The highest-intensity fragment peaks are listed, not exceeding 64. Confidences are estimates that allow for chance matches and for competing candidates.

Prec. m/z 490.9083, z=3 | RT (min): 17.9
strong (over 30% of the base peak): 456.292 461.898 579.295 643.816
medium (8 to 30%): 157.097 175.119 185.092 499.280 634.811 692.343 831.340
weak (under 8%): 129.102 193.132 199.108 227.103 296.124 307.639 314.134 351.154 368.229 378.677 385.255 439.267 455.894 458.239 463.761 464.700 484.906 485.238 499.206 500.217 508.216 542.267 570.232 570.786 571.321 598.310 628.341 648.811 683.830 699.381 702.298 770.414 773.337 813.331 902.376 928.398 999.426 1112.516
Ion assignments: 175.12 is y1, 385.26 is y3, 193.13 is y3 2+, 456.29 is y4, 571.32 is y5, 628.34 is y6, 699.38 is y7, 770.41 is y8, 463.76 is y9 2+, 499.28 is y10 2+, 579.30 is y11 2+, 643.82 is y12 2+, 692.34 is y13 2+, 461.90 is y13 3+, 185.09 is b2, 314.13 is b3, 351.15 is b6 2+, 508.22 is b10 2+, 368.23 is y3-NH3, 439.27 is y4-NH3, 570.79 is y11-NH3 2+, 634.81 is y12-H2O 2+, 683.83 is y13-NH3 2+, 296.12 is b3-H2O, 499.21 is b10-H2O 2+, 157.10 is a2, 484.91 is parent-H2O 3+, 485.24 is parent-NH3 3+, 199.11 is PE-CO internal, 227.10 is PE internal
Rank 1: SPEC(+57.02)ARAAGDAPLR, probability 0.99
PTMs: carbamidomethylation on C4 | Formula: C59H99N21O21S | Share of listed intensity explained: 88% | Bonds covered: 12 of 13 | Measured neutral mass: 1469.703 Da | Order not fixed by the main ion series: P12-L13

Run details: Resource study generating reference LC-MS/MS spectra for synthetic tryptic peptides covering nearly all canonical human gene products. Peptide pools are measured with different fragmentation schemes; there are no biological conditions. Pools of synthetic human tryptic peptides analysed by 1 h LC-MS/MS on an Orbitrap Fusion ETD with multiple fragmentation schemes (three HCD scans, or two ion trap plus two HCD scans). Experimental condition: run type: standard. Frag. method: HCD. Source: synthetic peptides.